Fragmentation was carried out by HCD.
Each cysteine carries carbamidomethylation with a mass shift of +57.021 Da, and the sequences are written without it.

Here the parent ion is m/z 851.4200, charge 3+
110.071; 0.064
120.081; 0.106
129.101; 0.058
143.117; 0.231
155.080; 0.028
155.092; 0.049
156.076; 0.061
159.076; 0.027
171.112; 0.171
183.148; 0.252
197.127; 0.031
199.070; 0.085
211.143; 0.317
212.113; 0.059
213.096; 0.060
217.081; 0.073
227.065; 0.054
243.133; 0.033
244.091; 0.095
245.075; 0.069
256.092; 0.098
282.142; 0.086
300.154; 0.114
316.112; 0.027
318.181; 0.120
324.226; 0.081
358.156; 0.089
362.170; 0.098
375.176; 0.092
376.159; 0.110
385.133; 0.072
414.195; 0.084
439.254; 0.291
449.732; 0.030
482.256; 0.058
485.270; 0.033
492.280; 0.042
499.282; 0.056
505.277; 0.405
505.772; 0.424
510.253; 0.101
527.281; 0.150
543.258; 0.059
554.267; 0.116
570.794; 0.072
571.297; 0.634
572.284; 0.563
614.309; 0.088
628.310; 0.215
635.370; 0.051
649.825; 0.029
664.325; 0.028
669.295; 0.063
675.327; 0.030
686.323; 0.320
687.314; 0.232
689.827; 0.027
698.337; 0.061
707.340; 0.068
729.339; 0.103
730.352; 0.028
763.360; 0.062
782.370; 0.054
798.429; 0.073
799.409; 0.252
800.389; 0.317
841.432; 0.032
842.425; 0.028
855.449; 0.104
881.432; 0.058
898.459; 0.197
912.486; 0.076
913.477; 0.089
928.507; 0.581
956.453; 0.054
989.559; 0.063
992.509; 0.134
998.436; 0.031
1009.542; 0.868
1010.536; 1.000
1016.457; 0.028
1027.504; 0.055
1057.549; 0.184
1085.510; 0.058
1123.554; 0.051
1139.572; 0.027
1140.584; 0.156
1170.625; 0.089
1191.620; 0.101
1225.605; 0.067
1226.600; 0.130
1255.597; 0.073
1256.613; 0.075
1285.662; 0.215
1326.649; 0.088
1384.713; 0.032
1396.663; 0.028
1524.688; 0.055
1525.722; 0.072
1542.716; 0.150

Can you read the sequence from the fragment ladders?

With m/z 851.4200 and charge 3+, the precursor has a neutral mass of 2551.238 Da.

y series | from C-terminus | start H2O + H+ (19.018):
y1 156.076: +137.058 = H
y2 213.096: +57.020 = G
y3 376.159: +163.063 = Y
y5 572.284: +196.125 = possibly P + V
y6 687.314: +115.030 = D
y7 800.389: +113.075 = L/I
y8 913.477: +113.088 = L/I
y9 1010.536: +97.059 = P
y10 1139.572: +129.036 = E
y11 1226.600: +87.028 = S
Remainder from the last y ion to MH+: 1325.65 = residues left unassigned

With a proton (1.007) as the starting point, the b ladder from the N-terminus reads:
b2 171.112: +170.105 = possibly A + V, or G + L/I
b3 300.154: +129.042 = E
b4 414.195: +114.041 = N
b5 527.281: +113.086 = L/I
b? 898.459: +371.178 = residues left unassigned
b? 1140.584: +242.125 = possibly E + L/I, or K + N
b? 1255.597: +115.013 = D
b? 1326.649: +71.052 = A
b? 1542.716: +216.067 = possibly D + T, or E + S

That gives [170.105 Da]ENL[371.178 Da][242.125 Da]DASEPLLD[196.125 Da]YGH; these steps do not settle the rest. L is written for L/I.

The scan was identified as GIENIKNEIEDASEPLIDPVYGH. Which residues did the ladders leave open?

170.105: GI, 170.106 by calculation
371.178: KNE, 371.180 by calculation
242.125: IE, 242.127 by calculation
196.125: PV, 196.121 by calculation
Total: 2551.244 Da calculated, 2551.238 Da from the precursor.

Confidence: high, 99%
Fragment assignments:
Imm-H: 110.071
a2: 143.117
y1: 156.076
internal-AS: 159.076
b2: 171.112
internal-PL-CO: 183.148
internal-PV: 197.127
internal-SE-H2O: 199.070
internal-PL: 211.143
y2: 213.096
internal-SE: 217.081
internal-ED-H2O: 227.065
internal-IE: 243.133
internal-EN: 244.091
internal-ED: 245.075
b3-H2O: 282.142
b3: 300.154
internal-EDA: 316.112
internal-PLI: 324.226
internal-IED: 358.156
y3: 376.159
b4: 414.195
internal-PLID: 439.254
b8^2: 449.732
internal-ENIK: 485.270
a5: 499.282
y9^2: 505.772
b5-NH3: 510.253
b5: 527.281
b10^2: 570.794
y5: 572.284
b11^2: 628.310
internal-PLIDPV: 635.370
y6-H2O: 669.295
y6: 687.314
b13-H2O^2: 698.337
b13^2: 707.340
b14-NH3^2: 763.360
y7-H2O: 782.370
y7: 800.389
b8-NH3: 881.432
b8: 898.459
y8: 913.477
y9-H2O: 992.509
y9: 1010.536
b10-NH3: 1123.554
y10: 1139.572
b10: 1140.584
y11: 1226.600
b11: 1255.597
b12: 1326.649
b13-NH3: 1396.663
b14-H2O: 1524.688
b14-NH3: 1525.722
b14: 1542.716